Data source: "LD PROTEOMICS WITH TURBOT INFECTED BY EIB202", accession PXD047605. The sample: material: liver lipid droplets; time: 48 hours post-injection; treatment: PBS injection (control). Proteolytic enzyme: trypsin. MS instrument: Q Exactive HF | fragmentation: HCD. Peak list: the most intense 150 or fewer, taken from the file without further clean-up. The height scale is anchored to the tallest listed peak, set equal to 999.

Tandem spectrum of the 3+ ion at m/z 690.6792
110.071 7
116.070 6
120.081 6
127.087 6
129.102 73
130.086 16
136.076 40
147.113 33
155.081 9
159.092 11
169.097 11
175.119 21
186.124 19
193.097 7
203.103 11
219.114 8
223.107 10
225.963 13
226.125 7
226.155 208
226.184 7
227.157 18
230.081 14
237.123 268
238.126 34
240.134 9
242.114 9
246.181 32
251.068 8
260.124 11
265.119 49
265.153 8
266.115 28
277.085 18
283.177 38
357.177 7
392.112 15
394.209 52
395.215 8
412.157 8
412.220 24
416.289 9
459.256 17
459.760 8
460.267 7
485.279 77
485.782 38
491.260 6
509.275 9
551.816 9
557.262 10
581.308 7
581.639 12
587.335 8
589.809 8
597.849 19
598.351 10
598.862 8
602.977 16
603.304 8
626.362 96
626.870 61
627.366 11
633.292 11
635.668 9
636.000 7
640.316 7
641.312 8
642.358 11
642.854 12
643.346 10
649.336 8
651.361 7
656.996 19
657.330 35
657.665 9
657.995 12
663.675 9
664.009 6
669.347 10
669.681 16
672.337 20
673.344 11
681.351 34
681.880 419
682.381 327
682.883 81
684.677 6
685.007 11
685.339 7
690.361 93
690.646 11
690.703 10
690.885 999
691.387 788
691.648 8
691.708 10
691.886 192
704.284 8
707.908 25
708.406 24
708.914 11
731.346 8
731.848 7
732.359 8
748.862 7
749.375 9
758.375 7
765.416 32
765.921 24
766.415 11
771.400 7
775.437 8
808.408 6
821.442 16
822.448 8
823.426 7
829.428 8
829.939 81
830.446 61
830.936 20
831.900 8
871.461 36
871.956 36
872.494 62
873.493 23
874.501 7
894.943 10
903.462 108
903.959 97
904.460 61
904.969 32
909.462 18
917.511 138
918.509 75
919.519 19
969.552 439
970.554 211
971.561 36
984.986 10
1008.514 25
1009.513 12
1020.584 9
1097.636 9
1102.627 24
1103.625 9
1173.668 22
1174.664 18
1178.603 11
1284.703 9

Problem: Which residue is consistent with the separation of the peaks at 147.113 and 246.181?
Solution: With a residue mass of 99.068, valine (V) matches the gap of 99.068.

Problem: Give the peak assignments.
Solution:
147.113 → y1 +K
246.181 → y2 +V
416.289 → y4 +AV
917.511 → y8
459.256 → y8^2
1102.627 → y9 +K[Carbamidomethyl]
551.816 → y9^2
1173.668 → y10 +A
587.335 → y10^2
651.361 → y11^2 +Q
707.908 → y12^2 +L
765.416 → y13^2 +D
829.939 → y14^2 +E
903.462 → y15^2 +M[Oxidation]
984.986 → y16^2 +Y
656.996 → y16^3
265.119 → b2 +TY
412.157 → b3 +M[Oxidation]
129.102 → y1-H2O
130.086 → y1-NH3
1284.703 → y11-NH3
642.358 → y11-H2O^2
642.854 → y11-NH3^2
821.442 → y14-NH3^2
871.461 → y15-CH4SO^2
894.943 → y15-NH3^2
237.123 → a2
669.347 → parent-CH4SO^3
684.677 → parent-H2O^3
685.007 → parent-NH3^3
357.177 → DLQ internal
392.112 → M[Oxidation]ED internal
394.209 → K[Carbamidomethyl]PE-H2O internal
412.220 → K[Carbamidomethyl]PE internal
672.337 → PEFQAV internal
120.081 → immonium F
136.076 → immonium Y
238.126 → a2 M+1
395.215 → K[Carbamidomethyl]PE-H2O internal M+1
459.760 → y8^2 M+1
657.330 → y16^3 M+1
657.665 → y16^3 M+2
657.995 → y16^3 M+3
669.681 → parent-CH4SO^3 M+1
673.344 → PEFQAV internal M+1
685.339 → parent-NH3^3 M+1
708.406 → y12^2 M+1
765.921 → y13^2 M+1
766.415 → y13^2 M+2
830.446 → y14^2 M+1
871.956 → y15-CH4SO^2 M+1
903.959 → y15^2 M+1
904.460 → y15^2 M+2
904.969 → y15^2 M+3
918.509 → y8 M+1
919.519 → y8 M+2
1103.625 → y9 M+1
1174.664 → y10 M+1

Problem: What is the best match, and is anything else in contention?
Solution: TYM[Oxidation]EDLQAK[Carbamidomethyl]PEFQAVVK (0.90)